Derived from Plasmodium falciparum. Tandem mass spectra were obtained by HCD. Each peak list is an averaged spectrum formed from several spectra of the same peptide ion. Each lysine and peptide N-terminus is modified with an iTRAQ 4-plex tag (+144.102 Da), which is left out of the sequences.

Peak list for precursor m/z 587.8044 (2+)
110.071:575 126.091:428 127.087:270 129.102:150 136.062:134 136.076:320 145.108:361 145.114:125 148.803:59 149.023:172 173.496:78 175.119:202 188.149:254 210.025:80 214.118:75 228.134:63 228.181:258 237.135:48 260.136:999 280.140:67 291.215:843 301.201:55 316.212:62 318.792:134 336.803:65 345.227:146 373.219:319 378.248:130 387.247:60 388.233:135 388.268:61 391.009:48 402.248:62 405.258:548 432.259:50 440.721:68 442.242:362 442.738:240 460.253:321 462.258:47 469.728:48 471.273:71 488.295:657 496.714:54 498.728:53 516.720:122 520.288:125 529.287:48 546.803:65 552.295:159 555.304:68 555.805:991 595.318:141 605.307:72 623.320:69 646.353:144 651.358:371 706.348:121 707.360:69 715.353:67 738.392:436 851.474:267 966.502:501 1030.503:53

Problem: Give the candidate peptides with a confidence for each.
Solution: DLSYM[+15.9949]NK, probability 99%

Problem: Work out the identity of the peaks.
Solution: b1+ 260.14, p-CH4SO++ 555.81, y1+ 291.22, y3-CH4SO+ 488.30, y2+ 405.26, y5-CH4SO+ 738.39, y4-CH4SO+ 651.36, b3-H2O+ 442.24, cleaved tag 145.11, b3+ 460.25, imm. Y 136.08, b2+ 373.22, y6-CH4SO+ 851.47, y3+ 552.30, a2+ 345.23, a4+ 595.32, y2-NH3+ 388.23, b5-CH4SO+ 706.35, b4-H2O+ 605.31, b4+ 623.32, b5-CH4SO+ isotope 707.36, y4+ 715.35, y2-H2O+ 387.25, a3+ 432.26

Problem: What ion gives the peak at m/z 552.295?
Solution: You are looking at y3+ at m/z 552.295, which corresponds to the last 3 residues (MNK), charge 1+.

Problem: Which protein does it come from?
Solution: Inositol-3-phosphate synthase 1 (INO1, Q8I3Y8), residues 105 to 111.